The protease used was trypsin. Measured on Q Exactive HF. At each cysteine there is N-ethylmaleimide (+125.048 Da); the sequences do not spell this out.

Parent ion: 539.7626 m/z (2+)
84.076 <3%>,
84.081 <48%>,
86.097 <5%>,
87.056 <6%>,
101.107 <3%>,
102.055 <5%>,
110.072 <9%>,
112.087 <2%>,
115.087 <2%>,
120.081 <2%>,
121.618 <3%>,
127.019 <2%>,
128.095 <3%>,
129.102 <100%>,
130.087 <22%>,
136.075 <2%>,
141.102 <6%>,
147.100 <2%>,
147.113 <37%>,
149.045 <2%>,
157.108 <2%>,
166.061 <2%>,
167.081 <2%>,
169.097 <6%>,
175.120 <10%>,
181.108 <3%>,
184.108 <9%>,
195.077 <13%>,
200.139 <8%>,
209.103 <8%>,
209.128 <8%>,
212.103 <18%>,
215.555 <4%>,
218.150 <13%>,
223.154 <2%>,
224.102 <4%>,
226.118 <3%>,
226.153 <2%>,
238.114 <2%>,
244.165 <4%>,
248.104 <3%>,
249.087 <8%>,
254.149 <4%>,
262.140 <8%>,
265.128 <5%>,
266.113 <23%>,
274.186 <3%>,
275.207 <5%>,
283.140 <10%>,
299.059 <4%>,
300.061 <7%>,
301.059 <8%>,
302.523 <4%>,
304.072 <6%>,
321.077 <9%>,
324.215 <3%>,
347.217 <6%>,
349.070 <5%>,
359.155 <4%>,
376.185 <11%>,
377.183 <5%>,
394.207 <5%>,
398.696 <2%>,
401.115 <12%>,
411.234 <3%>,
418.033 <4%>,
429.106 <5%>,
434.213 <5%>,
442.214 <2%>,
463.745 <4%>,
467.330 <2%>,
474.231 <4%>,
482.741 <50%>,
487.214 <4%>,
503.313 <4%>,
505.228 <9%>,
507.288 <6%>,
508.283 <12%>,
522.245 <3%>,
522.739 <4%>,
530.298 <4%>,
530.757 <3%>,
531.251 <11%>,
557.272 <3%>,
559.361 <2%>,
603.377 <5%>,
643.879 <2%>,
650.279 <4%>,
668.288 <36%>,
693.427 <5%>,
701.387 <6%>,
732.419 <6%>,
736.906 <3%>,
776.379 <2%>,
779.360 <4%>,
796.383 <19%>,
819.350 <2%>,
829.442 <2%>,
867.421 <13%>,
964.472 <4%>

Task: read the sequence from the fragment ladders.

Precursor m/z 539.7626 at 2+ works out to 1077.511 Da neutral mass.

Here is the y series, read from the C-terminus and starting from water plus a proton (19.018):
y1 147.113: +128.095 = K
y2 262.140: +115.027 = D
y3 376.185: +114.045 = N
y4 505.228: +129.043 = E
y5 668.288: +163.060 = Y
y6 796.383: +128.095 = K
y7 867.421: +71.038 = A
y8 964.472: +97.051 = P
Gap from the last y ion to MH+: 114.05 = N

The b ladder begins at 1.007 (a proton) and is read from the N-terminus:
b2 212.103: +211.096 = tentatively N + P, order unknown
b3 283.140: +71.037 = A
b4 411.234: +128.094 = K

The matching peptide is NPAKYENDK; 1077.509 Da is its calculated mass.

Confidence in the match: almost certain
Fragment annotation:
84.081	imm. K-NH3
87.056	a1+
101.107	imm. K
102.055	imm. E
129.102	y1-H2O+
130.087	y1-NH3+
136.075	imm. Y
141.102	internal PA-CO
147.113	y1+
169.097	internal PA
184.108	a2+
195.077	b2-NH3+
200.139	internal AK
212.103	b2+
262.140	y2+
265.128	b3-H2O+
266.113	b3-NH3+
283.140	b3+
359.155	y3-NH3+
376.185	y3+
394.207	b4-NH3+
398.696	y6++
411.234	b4+
434.213	y7++
474.231	y8-NH3++
482.741	y8++
487.214	y4-H2O+
505.228	y4+
530.757	prec-H2O++
531.251	prec-NH3++
557.272	b5-NH3+
650.279	y5-H2O+
668.288	y5+
779.360	y6-NH3+
796.383	y6+
867.421	y7+
964.472	y8+